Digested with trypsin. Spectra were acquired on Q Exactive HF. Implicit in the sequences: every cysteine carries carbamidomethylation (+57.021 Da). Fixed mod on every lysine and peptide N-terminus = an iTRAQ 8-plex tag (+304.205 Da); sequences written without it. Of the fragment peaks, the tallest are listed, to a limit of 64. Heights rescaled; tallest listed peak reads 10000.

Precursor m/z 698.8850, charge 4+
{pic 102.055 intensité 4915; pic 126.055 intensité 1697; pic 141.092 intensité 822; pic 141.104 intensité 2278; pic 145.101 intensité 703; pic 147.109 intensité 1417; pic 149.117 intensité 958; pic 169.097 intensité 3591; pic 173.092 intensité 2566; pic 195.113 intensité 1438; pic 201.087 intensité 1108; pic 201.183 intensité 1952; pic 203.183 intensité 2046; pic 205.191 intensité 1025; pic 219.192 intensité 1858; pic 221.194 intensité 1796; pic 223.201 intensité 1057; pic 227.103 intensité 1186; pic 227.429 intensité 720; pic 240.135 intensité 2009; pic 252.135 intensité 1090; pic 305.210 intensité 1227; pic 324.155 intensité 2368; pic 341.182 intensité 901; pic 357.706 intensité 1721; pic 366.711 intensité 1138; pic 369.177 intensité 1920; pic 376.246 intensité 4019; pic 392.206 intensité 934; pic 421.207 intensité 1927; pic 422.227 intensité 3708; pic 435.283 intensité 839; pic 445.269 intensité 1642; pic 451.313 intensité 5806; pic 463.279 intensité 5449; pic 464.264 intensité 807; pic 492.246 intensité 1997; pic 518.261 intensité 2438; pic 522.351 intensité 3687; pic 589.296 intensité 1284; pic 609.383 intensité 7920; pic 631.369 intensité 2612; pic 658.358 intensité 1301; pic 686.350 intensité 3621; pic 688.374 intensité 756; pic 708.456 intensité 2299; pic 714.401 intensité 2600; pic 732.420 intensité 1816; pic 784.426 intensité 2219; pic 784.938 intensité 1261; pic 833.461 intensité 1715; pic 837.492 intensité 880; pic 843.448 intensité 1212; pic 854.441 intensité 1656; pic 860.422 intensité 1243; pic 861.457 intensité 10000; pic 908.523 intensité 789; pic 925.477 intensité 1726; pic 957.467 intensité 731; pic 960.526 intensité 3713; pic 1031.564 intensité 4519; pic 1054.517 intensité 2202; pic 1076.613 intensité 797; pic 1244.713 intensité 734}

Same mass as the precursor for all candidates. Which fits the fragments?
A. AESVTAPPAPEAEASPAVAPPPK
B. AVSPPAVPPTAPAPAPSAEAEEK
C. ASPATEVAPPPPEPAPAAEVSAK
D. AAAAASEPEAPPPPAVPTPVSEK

ASPATEVAPPPPEPAPAAEVSAK, listed as C.

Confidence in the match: confident, 99%
Peak labels: 102.055 [immonium E]; 169.097 [internal PA]; 173.092 [internal AT]; 195.113 [internal PP]; 201.087 [internal AE]; 227.103 [internal PE]; 240.135 [internal APA]; 305.210 [tag ion]; 324.155 [internal PPE]; 369.177 [internal PAAE]; 376.246 [b1]; 421.207 [internal PPPE]; 435.283 [a2]; 445.269 [b2-H2O]; 451.313 [y1]; 463.279 [b2]; 492.246 [internal PPEPA]; 518.261 [internal PPPPE]; 522.351 [y2]; 589.296 [internal PPPEPA]; 609.383 [y3]; 631.369 [b4]; 708.456 [y4]; 714.401 [b5-H2O]; 732.420 [b5]; 784.426 [y13++]; 833.461 [a6]; 837.492 [y5]; 843.448 [b6-H2O]; 861.457 [b6]; 908.523 [y6]; 960.526 [b7]; 1031.564 [b8]; 1076.613 [y8]; 1244.713 [y10]